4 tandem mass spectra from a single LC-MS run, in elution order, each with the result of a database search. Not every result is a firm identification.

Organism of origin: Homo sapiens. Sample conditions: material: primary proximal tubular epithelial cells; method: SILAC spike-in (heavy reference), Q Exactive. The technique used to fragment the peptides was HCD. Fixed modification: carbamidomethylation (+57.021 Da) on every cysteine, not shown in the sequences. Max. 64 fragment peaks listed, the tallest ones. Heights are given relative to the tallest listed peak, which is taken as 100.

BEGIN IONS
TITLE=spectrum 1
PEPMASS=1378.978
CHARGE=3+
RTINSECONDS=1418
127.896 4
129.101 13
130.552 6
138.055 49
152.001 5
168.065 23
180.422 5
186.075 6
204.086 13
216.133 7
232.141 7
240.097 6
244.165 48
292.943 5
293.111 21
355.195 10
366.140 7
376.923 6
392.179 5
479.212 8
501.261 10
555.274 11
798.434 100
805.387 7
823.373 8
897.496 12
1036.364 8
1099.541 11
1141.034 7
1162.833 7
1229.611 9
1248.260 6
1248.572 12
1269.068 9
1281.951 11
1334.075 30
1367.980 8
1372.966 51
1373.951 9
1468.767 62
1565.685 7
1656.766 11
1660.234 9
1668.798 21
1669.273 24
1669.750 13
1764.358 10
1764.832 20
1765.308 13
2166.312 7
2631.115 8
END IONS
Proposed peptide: YEVSKSENEN[+0.9840]QEQIEESKEQQEPSSGGSVVPTVQEPK (confidence 20%); else YEVSKSEN[+0.9840]ENQEQIEESKEQQEPSSGGSVVPTVQEPK (confidence 15%); else YEVSKSENENQEQIEESKEQ[+0.9840]QEPSSGGSVVPTVQEPK (confidence 15%); else YEVSKSENENQ[+0.9840]EQIEESKEQQEPSSGGSVVPTVQEPK (confidence 10%)
The doubt is over which residue is modified.
Assigned peaks under the best match: 798.434 = y7, 1468.767 = y15, 1372.966 = parent-H2O^3, 244.165 = y2, 1334.075 = b22^2, 1669.273 = b30^2, 293.111 = b2, 1764.832 = y32^2, 129.101 = y1-H2O, 1248.572 = y34^3, 897.496 = y8, 555.274 = int PTVQE, 1656.766 = y30^2, 1099.541 = y21^2, 501.261 = y4, 355.195 = y3-H2O, 1660.234 = b30-H2O^2, 823.373 = b7, 479.212 = b4, 216.133 = int SK, 805.387 = b7-H2O, 392.179 = b3

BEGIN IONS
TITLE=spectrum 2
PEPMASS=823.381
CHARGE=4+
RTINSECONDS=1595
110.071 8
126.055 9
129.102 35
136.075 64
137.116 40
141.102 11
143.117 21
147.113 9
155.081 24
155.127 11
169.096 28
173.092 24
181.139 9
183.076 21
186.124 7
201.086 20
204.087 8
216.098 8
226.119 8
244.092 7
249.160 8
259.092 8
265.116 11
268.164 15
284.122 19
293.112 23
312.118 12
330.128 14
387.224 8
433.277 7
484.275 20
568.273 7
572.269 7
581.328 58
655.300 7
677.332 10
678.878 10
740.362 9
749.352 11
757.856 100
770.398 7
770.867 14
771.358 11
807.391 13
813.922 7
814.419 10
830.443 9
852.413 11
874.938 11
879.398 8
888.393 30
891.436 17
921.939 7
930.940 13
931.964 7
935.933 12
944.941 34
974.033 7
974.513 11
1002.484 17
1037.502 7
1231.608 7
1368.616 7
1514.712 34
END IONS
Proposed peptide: EAEYEESVAKEDQPAVPGETQGDSYFTGKK selected as M+1 (confidence 90%)
Assigned peaks: 757.856 = y14^2, 136.075 = imm. Y, 129.102 = y1-H2O, 1514.712 = y14, 888.393 = b16^2, 173.092 = a2, 183.076 = b2-H2O, 201.086 = b2, 284.122 = int PGE, 891.436 = y17^2, 1002.484 = y9, 268.164 = int PAV, 330.128 = b3, 807.391 = y15^2, 312.118 = b3-H2O, 749.352 = y14-NH3^2, 147.113 = y1, 830.443 = y7, 879.398 = b16-H2O^2, 433.277 = y4, 1231.608 = y11

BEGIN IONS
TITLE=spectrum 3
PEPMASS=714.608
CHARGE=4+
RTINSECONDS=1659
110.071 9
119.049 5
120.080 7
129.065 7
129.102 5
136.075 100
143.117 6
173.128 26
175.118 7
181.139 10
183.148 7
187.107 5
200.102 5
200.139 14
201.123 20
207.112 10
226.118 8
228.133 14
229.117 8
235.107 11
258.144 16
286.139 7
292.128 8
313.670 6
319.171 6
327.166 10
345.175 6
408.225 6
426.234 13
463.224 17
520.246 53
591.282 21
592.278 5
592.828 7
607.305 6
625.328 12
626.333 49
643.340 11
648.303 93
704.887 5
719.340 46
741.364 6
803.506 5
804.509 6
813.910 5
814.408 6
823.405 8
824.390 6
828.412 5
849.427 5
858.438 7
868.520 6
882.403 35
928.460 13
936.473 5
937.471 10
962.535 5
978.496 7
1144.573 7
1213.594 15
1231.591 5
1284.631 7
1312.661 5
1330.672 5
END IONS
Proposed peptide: SLGSVQAPSYGARPVSSAASVYAGAGGSGSR selected as M+1 (confidence 90%)
Assigned peaks: 136.075 = imm. Y, 648.303 = y8, 520.246 = y6, 626.333 = b7-H2O M+1, 719.340 = y9, 882.403 = y10, 173.128 = a2, 591.282 = y7, 201.123 = b2, 463.224 = y5, 258.144 = b3, 200.139 = int VQ-CO, 228.133 = int VQ, 426.234 = b5-H2O, 928.460 = b20-H2O^2, 625.328 = b7-H2O, 643.340 = b7, 235.107 = int YA, 207.112 = int YA-CO, 327.166 = b4-H2O, 937.471 = b20^2, 292.128 = int YGA, 175.118 = y1, 129.065 = int GA, 858.438 = b18^2, 978.496 = b21-NH3^2, 814.408 = b17-NH3^2, 345.175 = b4, 319.171 = y3, 813.910 = b17-H2O^2, 849.427 = b18-H2O^2, 187.107 = int SV, 200.102 = int QA

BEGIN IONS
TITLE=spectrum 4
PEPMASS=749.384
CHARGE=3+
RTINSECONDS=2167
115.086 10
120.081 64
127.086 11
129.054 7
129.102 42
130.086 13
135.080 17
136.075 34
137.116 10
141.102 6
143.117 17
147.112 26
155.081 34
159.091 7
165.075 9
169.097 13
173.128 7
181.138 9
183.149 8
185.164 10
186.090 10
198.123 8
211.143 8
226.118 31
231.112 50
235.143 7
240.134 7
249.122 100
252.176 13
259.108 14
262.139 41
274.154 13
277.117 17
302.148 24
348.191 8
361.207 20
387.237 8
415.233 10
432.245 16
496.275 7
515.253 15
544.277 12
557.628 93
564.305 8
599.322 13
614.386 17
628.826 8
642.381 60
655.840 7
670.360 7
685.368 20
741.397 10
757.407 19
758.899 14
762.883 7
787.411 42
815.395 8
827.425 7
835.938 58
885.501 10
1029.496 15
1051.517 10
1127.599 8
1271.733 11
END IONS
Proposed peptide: [+42.0106]-EKEFPGFLENQKDPLAVDK (confidence 90%); else EK[+42.0106]EFPGFLENQKDPLAVDK (confidence 10%)
The doubt is over which residue is modified.
Assigned peaks under the best match: 120.081 = imm. F, 642.381 = y6, 835.938 = y15^2, 787.411 = y14^2, 129.102 = y1-H2O, 262.139 = y2, 147.112 = y1, 302.148 = int FPG, 685.368 = y12^2, 361.207 = y3, 757.407 = y7, 432.245 = y4, 758.899 = y13^2, 130.086 = y1-NH3, 544.277 = int PGFLE, 885.501 = y8, 415.233 = int PGFL, 564.305 = y10^2, 1127.599 = y10, 628.826 = y11^2, 496.275 = int PLAVD, 827.425 = y15-NH3^2